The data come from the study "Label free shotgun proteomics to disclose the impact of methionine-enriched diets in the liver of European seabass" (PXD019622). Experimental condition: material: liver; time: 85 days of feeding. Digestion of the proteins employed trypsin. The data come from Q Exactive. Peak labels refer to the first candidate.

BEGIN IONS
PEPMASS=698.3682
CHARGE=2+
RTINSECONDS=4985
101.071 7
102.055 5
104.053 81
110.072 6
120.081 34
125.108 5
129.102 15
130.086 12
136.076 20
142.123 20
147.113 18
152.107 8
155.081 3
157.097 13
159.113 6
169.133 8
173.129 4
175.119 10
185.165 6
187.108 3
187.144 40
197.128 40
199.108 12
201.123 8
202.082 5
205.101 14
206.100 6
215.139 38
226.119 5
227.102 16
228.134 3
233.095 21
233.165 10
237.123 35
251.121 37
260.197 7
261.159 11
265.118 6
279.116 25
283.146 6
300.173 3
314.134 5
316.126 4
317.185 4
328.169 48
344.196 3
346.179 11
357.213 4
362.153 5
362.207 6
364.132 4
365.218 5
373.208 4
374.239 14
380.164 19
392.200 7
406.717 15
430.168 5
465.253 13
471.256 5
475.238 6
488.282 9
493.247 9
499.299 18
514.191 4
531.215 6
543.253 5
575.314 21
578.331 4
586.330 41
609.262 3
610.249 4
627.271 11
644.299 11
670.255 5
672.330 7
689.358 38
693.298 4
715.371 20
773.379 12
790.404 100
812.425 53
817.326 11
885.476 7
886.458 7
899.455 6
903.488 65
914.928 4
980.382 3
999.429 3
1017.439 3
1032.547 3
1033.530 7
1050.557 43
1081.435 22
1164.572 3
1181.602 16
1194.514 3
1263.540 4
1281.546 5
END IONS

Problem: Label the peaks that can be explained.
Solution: 147.113 (y1), 260.197 (y2), 374.239 (y3), 488.282 (y4), 575.314 (y5), 689.358 (y6), 790.404 (y7), 903.488 (y8), 1050.557 (y9), 1181.602 (y10), 215.139 (b2), 346.179 (b3), 493.247 (b4), 129.102 (y1-H2O), 130.086 (y1-NH3), 357.213 (y3-NH3), 471.256 (y4-NH3), 672.330 (y6-NH3), 773.379 (y7-NH3), 885.476 (y8-H2O), 886.458 (y8-NH3), 1032.547 (y9-H2O), 1033.530 (y9-NH3), 1164.572 (y10-NH3), 197.128 (b2-H2O), 328.169 (b3-H2O), 475.238 (b4-H2O), 187.144 (a2), 465.253 (a4), 202.082 (int NS), 205.101 (int TM-CO), 228.134 (int NI), 233.095 (int TM), 233.165 (int FL-CO), 251.121 (int MF-CO), 261.159 (int FL), 279.116 (int MF), 316.126 (int NSN), 344.196 (int FLT-H2O), 362.153 (int TMF-H2O), 362.207 (int FLT), 380.164 (int TMF), 392.200 (int MFL), 430.168 (int NSNN), 104.053 (immonium M), 120.081 (immonium F)

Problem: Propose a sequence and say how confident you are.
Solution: LTMFLTNSNNIK
Confidence: almost certain, 99%

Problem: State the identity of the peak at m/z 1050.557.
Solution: m/z 1050.557 represents y9, namely the last 9 residues (FLTNSNNIK), charge 1+.

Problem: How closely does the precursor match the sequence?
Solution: By calculation the m/z is 698.3687, which means an error of -0.7 ppm.

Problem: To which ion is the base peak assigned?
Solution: m/z 790.404 is assigned as y7, that is, the last 7 residues (TNSNNIK), charge 1+.

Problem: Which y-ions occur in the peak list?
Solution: y1, y2, y3, y4, y5, y6, y7, y8, y9 and y10.